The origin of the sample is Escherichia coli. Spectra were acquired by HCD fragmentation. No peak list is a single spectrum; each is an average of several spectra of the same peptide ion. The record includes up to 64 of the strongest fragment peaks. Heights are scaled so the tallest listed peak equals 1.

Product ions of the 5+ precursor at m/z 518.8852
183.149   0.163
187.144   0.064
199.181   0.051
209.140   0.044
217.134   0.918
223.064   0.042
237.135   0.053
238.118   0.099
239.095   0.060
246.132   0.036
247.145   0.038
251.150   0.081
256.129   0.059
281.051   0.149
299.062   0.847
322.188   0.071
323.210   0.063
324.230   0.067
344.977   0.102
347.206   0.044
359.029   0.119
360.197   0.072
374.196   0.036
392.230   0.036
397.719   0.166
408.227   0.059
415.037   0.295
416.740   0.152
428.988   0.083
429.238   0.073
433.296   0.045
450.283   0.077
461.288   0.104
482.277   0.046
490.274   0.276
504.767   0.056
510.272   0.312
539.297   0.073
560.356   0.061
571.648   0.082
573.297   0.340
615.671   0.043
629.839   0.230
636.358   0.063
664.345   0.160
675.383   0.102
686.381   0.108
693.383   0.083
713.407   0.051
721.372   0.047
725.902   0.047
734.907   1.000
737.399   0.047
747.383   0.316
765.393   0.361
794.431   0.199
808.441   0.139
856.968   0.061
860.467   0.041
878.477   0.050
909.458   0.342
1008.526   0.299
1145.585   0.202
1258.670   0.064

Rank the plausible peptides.
KAFYPGTLPFPLLHVDTGWKFR (high)

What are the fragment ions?
ion	m/z
internal-HV-CO	209.140
y3-NH3 2+	217.134
internal-HV	237.135
internal-PGT-H2O	238.118
internal-LH	251.150
internal-PGT	256.129
y2	322.188
internal-PLL	324.230
b3	347.206
b7-H2O 2+	374.196
y6 2+	397.719
y3	450.283
internal-PLLH	461.288
a4	482.277
y12 3+	490.274
y8 2+	504.767
b4	510.272
y13 3+	539.297
internal-PLLHV	560.356
y14 3+	571.648
y9 2+	573.297
y10 2+	629.839
y4	636.358
b6	664.345
internal-PLLHVD	675.383
y11 2+	686.381
y5	693.383
y12-H2O 2+	725.902
y12 2+	734.907
a7	737.399
b7-H2O	747.383
b7	765.393
y6	794.431
y13 2+	808.441
y14 2+	856.968
b8-H2O	860.467
b8	878.477
y7	909.458
y8	1008.526
y9	1145.585
y10	1258.670

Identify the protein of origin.
Sulfate adenylyltransferase subunit 2 (cysD, P21156), residues 49 to 70.